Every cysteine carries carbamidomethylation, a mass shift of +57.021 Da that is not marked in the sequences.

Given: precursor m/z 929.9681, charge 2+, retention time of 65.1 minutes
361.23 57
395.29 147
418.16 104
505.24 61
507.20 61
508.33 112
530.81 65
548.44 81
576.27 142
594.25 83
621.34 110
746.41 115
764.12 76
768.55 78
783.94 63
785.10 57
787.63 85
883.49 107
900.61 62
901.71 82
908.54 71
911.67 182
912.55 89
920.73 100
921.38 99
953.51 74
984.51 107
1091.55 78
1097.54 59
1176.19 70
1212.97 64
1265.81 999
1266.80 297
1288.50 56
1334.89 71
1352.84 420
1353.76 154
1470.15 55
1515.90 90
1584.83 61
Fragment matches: 395.29 y3; 507.20 b6; 508.33 y4; 576.27 b7-H2O; 594.25 b7; 621.34 y5; 768.55 y6; 883.49 y7; 984.51 y8; 1091.55 b12; 1097.54 y9; 1265.81 y11; 1266.80 y11 M+1; 1334.89 y12-H2O; 1352.84 y12; 1353.76 y12 M+1; 1515.90 y13; 1584.83 y14-H2O
Match: AGGASYSPALTDFIIM[+15.9949]TK [0.99]
Explained intensity: 64% | Backbone bonds with an ion: 10 of 17 | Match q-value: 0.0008 | Taxon: Cutibacterium granulosum | Measured neutral mass: 1857.922 Da | Specificity: one end was not made by the enzyme

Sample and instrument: The sample analysed here came from Cutibacterium granulosum DSM 20700. Digestion of the proteins employed trypsin. Fragmentation was carried out by CID, with Orbitrap Fusion Lumos as the instrument. Low-resolution MS/MS; allow 0.5 m/z on fragment masses.